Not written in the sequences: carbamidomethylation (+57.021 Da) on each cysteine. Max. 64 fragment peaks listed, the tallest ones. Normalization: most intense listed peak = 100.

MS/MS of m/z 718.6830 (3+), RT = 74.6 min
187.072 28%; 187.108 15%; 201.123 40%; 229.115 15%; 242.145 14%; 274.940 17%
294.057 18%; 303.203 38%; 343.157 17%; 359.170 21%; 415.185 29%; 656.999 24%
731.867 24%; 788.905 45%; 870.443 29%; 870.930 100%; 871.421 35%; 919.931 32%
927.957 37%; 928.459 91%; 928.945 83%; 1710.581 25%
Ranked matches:
  ADIDYNTSEAHTTYGVIGVK	favoured, 65%
  ADIDYNTSEAHTTYGVLGVK	outside chance, 25%
These differ only by I and L, which have the same mass.
Fragment assignments under the best match: y(3) (303.203); y(14) 2+ (731.867); y(15) 2+ (788.905); y(16) 2+ (870.443); y(17) 2+ (927.957); b(2) (187.072); b(4) (415.185)

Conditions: Sample details: method: data-dependent acquisition. Proteolysis: trypsin. Fragmentation was carried out by HCD.